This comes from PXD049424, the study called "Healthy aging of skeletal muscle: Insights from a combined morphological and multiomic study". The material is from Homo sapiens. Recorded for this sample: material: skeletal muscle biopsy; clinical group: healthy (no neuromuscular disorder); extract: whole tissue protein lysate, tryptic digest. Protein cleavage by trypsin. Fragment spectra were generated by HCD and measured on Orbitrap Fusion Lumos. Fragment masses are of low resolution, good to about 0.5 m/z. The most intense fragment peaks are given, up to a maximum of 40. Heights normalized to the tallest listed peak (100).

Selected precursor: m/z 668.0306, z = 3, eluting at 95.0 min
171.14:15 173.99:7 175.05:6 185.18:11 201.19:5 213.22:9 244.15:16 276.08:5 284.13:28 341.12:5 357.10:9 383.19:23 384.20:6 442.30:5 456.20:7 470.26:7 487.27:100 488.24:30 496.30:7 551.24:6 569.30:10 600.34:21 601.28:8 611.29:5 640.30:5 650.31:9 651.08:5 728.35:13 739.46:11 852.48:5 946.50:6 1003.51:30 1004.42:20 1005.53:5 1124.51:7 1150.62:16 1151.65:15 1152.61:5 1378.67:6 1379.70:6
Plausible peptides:
1) AVIVIQDIFGW[Dioxidation]QLPNTR (confidence 0.90)
Chemical formula: C92H144N24O26; Monoisotopic mass: 2001.0684 Da; Error: +0.8 ppm; Intensity explained: 74%; Bonds covered: 13 of 16; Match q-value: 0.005; Source protein: Carboxymethylenebutenolidase homolog (CMBL, Q96DG6); Protein's organism: Homo sapiens; Order taken from the database: A1-V2, P14-N15, T16-R17
Interpreted peaks: 276.08 = y2+, 487.27 = y4+, 244.15 = y4++, 600.34 = y5+, 728.35 = y6+, 946.50 = y7+, 1003.51 = y8+, 1150.62 = y9+, 1378.67 = y11+, 171.14 = b2+, 284.13 = b3+, 383.19 = b4+, 496.30 = b5+, 739.46 = b7+, 852.48 = b8+, 470.26 = y4-NH3+, 384.20 = b4+ iso1, 488.24 = y4+ iso1, 601.28 = y5+ iso1, 1004.42 = y8+ iso1, 1379.70 = y11+ iso1